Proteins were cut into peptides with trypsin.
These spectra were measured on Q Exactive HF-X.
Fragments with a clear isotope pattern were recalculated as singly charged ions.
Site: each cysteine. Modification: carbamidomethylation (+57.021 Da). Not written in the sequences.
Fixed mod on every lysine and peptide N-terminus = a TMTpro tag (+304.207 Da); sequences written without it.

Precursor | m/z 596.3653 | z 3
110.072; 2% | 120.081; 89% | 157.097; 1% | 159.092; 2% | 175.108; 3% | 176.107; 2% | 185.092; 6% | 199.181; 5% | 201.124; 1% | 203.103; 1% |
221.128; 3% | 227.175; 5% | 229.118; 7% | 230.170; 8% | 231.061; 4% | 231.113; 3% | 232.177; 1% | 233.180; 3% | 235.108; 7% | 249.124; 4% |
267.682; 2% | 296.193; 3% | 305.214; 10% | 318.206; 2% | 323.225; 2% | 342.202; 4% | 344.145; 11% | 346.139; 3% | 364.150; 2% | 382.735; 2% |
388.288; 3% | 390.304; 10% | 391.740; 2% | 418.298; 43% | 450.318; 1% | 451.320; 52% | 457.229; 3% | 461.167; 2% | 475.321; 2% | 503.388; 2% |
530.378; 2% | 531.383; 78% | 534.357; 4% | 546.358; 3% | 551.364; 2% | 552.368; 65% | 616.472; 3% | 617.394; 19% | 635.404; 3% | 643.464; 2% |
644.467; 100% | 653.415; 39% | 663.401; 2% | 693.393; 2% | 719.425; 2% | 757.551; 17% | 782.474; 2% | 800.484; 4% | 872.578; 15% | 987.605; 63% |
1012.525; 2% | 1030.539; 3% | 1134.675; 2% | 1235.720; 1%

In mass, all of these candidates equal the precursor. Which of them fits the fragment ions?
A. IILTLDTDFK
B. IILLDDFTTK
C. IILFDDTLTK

Candidate B.

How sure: 0.99
Labelled peaks: 120.081 [imm(F)], 175.108 [int(TT-CO)], 185.092 [int(TT-H2O)], 199.181 [int(IL-CO)], 201.124 [int(LD-CO)], 203.103 [int(TT)], 221.128 [int(FT-CO)], 227.175 [int(IL)], 229.118 [int(LD)], 231.061 [int(DD)], 231.113 [int(FT-H2O)], 249.124 [int(FT)], 267.682 [y2-H2O++], 305.214 [cleaved tag], 318.206 [y3-H2O++], 342.202 [int(LLD)], 344.145 [int(LDD)], 346.139 [int(DFT-H2O)], 364.150 [int(DFT)], 390.304 [a1], 391.740 [y4-H2O++], 418.298 [b1], 451.320 [y1], 457.229 [int(LLDD)], 503.388 [a2], 531.383 [b2], 534.357 [y2-H2O], 552.368 [y2], 616.472 [a3], 635.404 [y3-H2O], 644.467 [b3], 653.415 [y3], 757.551 [b4], 782.474 [y4-H2O], 800.484 [y4], 872.578 [b5], 987.605 [b6], 1012.525 [y6-H2O], 1030.539 [y6], 1134.675 [b7], 1235.720 [b8]